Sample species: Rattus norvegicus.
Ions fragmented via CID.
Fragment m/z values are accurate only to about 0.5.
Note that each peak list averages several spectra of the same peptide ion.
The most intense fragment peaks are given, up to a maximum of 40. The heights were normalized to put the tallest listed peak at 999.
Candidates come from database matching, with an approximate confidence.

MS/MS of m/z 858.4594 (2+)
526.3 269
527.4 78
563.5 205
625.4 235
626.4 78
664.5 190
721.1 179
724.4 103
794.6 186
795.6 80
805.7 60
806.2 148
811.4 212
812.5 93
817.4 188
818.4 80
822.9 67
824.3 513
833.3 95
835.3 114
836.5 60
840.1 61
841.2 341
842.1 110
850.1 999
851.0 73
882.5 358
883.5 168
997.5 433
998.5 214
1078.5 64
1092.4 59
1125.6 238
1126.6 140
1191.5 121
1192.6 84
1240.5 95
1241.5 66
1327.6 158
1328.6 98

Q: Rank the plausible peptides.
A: KFISDKDASVVGFFR
Estimated probability: 0.99

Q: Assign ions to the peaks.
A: 997.5 -> y_9, 882.5 -> y_8, 526.3 -> y_4, 1125.6 -> y_10, 625.4 -> y_5, 998.5 -> y_9 isotope, 811.4 -> y_7, 563.5 -> y_10^2+, 664.5 -> y_12^2+, 817.4 -> b_7-NH3, 794.6 -> y_14^2+, 721.1 -> y_13^2+, 883.5 -> y_8 isotope, 1327.6 -> y_12, 1126.6 -> y_10 isotope, 724.4 -> y_6, 1328.6 -> y_12 isotope, 1240.5 -> y_11, 812.5 -> y_7 isotope, 818.4 -> b_7-NH3 isotope, 527.4 -> y_4 isotope, 626.4 -> y_5 isotope, 1241.5 -> y_11 isotope

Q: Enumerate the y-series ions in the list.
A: y4, y5, y6, y7, y8, y9, y10, y11, y12, y13 and y14.